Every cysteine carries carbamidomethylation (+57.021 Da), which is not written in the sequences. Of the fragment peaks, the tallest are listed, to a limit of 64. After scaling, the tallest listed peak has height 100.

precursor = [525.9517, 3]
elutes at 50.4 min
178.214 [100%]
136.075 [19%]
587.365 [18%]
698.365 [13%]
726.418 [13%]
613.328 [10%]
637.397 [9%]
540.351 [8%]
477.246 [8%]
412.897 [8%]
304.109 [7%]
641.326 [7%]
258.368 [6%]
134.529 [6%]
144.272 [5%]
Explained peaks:
587.365,y4
698.365,b7
136.075,imm. Y
Hits:
- HFLVSGGYQGK(gg)LR | tentative, 60%

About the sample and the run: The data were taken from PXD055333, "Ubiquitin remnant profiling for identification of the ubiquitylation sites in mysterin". The sample was taken from Homo sapiens. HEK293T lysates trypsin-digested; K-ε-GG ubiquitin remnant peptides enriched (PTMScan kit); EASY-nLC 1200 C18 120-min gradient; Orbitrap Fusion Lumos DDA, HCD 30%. Conditions of this sample: strain: HEK293T; material: cells; genotype: mysterin RING finger mutant (H4014N) overexpression; extract: K-ε-GG ubiquitin remnant peptide enrichment. Protein cleavage by trypsin. Instrument used: Orbitrap Fusion Lumos. Fragmentation used: HCD.